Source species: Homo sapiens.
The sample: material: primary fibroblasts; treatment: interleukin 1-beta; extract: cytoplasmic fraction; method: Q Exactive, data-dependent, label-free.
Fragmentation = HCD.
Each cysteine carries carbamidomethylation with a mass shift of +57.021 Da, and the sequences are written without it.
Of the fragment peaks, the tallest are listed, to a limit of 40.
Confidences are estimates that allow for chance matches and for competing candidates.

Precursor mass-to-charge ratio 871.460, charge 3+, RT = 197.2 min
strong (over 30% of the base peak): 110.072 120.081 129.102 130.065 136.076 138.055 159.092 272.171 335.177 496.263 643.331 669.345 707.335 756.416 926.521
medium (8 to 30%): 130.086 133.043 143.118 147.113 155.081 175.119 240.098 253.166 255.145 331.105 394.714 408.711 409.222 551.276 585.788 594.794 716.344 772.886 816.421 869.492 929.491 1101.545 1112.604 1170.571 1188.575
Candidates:
* VGRIRFHDFLGDSWGILFSHPR (confidence 0.90)
Calculated mass: 2611.3560 Da; Backbone bonds with an ion: 9 of 21; Protein: Peroxiredoxin-6 (PRDX6, P30041); Position in protein: 20-41; Observed mass: 2611.358 Da; Order taken from the database: V1-D8, F9-S13, S19-H20
Matched peaks: y6 (756.416) | y8 (926.521) | y5 (643.331) | immonium W (159.092) | immonium F (120.081) | a2 (129.102) | y2 (272.171) | y4 (496.263) | immonium H (110.072) | y14++ (816.421) | y1 (175.119) | y7 (869.492) | y9 (1112.604) | y2-NH3 (255.145)